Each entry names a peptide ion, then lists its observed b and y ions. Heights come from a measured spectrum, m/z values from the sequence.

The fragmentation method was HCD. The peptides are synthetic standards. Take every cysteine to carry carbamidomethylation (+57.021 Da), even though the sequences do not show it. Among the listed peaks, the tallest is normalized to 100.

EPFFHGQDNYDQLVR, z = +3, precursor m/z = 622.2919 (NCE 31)
175.119	31	y1
258.169	2	y4²⁺
274.187	31	y2
387.271	43	y3
397.214	3	y6²⁺
515.330	80	y4
630.357	100	y5
672.818	8	y11²⁺
715.320	5	b6
746.352	4	y12²⁺
793.420	30	y6
819.887	6	y13²⁺
868.413	1	y14²⁺
907.463	7	y7
958.405	2	b8
1022.490	5	y8
1207.570	5	y10

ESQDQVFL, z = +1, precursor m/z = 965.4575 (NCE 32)
217.082	12	b2
279.170	26	y2
345.140	43	b3
460.167	69	b4
588.226	100	b5
687.294	67	b6

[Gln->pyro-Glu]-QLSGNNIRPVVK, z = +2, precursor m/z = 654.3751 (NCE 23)
147.113	100	y1
246.181	59	y2
312.155	10	b3
369.177	3	b4
413.269	5	y7²⁺
433.728	27	b8²⁺
442.302	78	y4
470.290	10	y8²⁺
482.254	12	b9²⁺
483.220	11	b5
498.801	25	y9²⁺
531.788	14	b10²⁺
542.317	59	y10²⁺
597.263	31	b6
598.404	63	y5
710.347	32	b7
711.488	22	y6
825.531	19	y7
866.448	74	b8
939.573	4	y8
996.595	4	y9
1062.569	59	b10
1161.637	90	b11